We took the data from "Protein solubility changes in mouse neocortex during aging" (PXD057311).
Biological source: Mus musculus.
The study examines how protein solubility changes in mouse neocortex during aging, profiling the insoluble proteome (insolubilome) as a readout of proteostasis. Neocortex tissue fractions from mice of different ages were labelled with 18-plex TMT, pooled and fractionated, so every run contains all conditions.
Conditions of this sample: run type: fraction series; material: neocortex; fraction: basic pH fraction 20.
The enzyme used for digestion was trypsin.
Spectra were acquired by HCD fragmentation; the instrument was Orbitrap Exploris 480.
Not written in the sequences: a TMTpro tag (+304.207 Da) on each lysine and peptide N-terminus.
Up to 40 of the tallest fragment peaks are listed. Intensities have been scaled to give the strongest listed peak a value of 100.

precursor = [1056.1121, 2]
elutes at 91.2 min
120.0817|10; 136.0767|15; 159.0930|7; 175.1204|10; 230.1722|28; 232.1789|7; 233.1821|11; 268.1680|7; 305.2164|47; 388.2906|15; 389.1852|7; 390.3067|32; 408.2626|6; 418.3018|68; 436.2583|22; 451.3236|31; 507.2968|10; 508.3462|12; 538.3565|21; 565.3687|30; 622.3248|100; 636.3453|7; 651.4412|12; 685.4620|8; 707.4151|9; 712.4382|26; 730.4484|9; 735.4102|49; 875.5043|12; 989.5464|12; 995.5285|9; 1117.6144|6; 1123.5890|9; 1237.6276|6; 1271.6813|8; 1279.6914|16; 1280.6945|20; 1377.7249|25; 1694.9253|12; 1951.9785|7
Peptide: IPVAFPSGDANSLSK (90%)
Formula: C83[13C]14H157N19[15N]4O28
Theoretical neutral mass: 2110.1920 Da
Matched intensity: 37%
Bond coverage: 6 of 14
Neutral mass: 2110.210 Da
Peak labels:
120.0817|10 = immonium F; 136.0767|15 = unknown; 159.0930|7 = unknown; 175.1204|10 = unknown; 230.1722|28 = unknown; 232.1789|7 = unknown; 233.1821|11 = unknown; 268.1680|7 = int PVA; 305.2164|47 = intact tag; 388.2906|15 = unknown; 389.1852|7 = int FPSG; 390.3067|32 = a1; 408.2626|6 = unknown; 418.3018|68 = b1; 436.2583|22 = unknown; 451.3236|31 = y1; 507.2968|10 = unknown; 508.3462|12 = unknown; 538.3565|21 = y2; 565.3687|30 = unknown; 622.3248|100 = unknown; 636.3453|7 = unknown; 651.4412|12 = y3; 685.4620|8 = b4; 707.4151|9 = unknown; 712.4382|26 = unknown; 730.4484|9 = unknown; 735.4102|49 = unknown; 875.5043|12 = unknown; 989.5464|12 = unknown; 995.5285|9 = unknown; 1117.6144|6 = unknown; 1123.5890|9 = unknown; 1237.6276|6 = unknown; 1271.6813|8 = unknown; 1279.6914|16 = y10; 1280.6945|20 = y10 13C; 1377.7249|25 = unknown; 1694.9253|12 = unknown; 1951.9785|7 = unknown